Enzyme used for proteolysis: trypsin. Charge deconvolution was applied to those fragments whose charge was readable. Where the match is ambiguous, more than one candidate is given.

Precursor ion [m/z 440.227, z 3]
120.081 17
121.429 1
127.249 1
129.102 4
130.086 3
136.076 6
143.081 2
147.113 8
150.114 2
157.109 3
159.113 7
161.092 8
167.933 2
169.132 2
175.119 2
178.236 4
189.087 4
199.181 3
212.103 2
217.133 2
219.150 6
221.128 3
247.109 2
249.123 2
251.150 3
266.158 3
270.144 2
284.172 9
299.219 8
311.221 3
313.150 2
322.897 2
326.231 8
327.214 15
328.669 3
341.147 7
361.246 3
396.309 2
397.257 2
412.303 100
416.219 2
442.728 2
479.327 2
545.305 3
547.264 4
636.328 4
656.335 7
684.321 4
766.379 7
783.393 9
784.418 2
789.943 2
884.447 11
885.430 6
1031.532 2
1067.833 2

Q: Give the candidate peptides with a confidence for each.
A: TSVFTQEELHK
Chance of being right: 0.99

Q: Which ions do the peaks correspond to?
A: immonium F 120.081; y1-18 129.102; y1-17 130.086; y1 147.113; a2 161.092; b2 189.087; b3-18 270.144; y2 284.172; y3 397.257; y7^2 442.728; y6-17 766.379; y6 783.393; y7 884.447

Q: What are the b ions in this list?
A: b2.

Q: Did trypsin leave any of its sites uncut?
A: No, none.